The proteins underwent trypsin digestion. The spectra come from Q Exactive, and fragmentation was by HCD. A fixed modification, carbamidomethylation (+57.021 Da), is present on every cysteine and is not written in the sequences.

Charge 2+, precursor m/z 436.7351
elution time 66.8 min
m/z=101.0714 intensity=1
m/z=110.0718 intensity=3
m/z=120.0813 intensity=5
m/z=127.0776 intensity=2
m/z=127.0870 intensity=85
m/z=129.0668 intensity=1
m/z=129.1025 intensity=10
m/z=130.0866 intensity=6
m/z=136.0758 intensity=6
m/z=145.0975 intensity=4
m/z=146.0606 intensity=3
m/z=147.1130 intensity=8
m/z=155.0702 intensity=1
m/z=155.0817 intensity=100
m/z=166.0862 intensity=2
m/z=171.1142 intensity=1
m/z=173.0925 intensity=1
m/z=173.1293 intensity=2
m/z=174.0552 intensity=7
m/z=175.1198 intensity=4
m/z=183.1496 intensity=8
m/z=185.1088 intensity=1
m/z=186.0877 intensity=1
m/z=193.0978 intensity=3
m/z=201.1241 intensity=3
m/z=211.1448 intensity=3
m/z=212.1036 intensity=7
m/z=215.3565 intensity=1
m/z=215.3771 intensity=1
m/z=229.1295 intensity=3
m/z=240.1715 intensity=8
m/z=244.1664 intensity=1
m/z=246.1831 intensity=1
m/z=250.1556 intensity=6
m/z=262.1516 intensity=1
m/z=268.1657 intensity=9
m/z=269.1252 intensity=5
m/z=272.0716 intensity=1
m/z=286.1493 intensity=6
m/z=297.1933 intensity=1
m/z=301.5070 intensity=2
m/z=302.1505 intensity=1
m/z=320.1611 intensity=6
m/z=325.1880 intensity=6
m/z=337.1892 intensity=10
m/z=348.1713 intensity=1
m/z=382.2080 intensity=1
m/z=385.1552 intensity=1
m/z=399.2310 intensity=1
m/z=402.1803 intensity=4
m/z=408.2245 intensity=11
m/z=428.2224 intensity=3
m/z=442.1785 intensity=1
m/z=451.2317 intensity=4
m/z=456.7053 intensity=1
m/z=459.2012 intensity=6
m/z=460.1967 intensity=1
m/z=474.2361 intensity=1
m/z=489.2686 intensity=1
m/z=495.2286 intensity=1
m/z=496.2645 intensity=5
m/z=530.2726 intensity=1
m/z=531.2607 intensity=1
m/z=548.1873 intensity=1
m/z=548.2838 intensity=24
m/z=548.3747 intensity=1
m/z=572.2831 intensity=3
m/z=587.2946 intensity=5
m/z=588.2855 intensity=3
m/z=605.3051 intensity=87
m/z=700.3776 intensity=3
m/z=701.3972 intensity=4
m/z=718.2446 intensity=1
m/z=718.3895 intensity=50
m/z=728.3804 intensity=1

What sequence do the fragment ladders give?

For precursor m/z 436.7351 and charge 2+: neutral mass 871.456 Da.

y fragments, read from the C-terminus, starting with one water and one proton (19.018):
y1 147.1130: +128.0952 = K
y2 337.1892: +190.0762 = W(+3.99)
y3 451.2317: +114.0425 = N
y4 548.2838: +97.0521 = P
y5 605.3051: +57.0213 = G
y6 718.3895: +113.0844 = L/I
MH+ minus the last y ion: 154.07 = perhaps G + P (order unknown)

b fragments, read from the N-terminus, starting with one proton (1.007):
b2 155.0817: +154.0744 = perhaps G + P (order unknown)
b3 268.1657: +113.0840 = L/I
b4 325.1880: +57.0223 = G

Reading, N- to C-terminus: [154.0744]LGPNW[Trp->Kynurenin]K (unresolved stretches are given as masses). L stands for leucine or isoleucine, which have the same mass.

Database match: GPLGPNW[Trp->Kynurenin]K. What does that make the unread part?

154.0744 = GP (calculated 154.074)
The peptide's calculated mass is 871.455 Da.

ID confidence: high
Assignments: a2 at 127.0870 | y1-H2O at 129.1025 | y1-NH3 at 130.0866 | y1 at 147.1130 | b2 at 155.0817 | int(LG) at 171.1142 | int(PL-CO) at 183.1496 | int(PL) at 211.1448 | int(PN) at 212.1036 | a3 at 240.1715 | b3-H2O at 250.1556 | b3 at 268.1657 | int(GPN) at 269.1252 | a4 at 297.1933 | y2-NH3 at 320.1611 | b4 at 325.1880 | y2 at 337.1892 | int(LGPN) at 382.2080 | int(PNW[Trp->Kynurenin]) at 402.1803 | y7^2+ at 408.2245 | precursor-NH3^2+ at 428.2224 | y3 at 451.2317 | int(GPNW[Trp->Kynurenin]) at 459.2012 | y4-H2O at 530.2726 | y4-NH3 at 531.2607 | y4 at 548.2838 | y5 at 605.3051 | y6 at 718.3895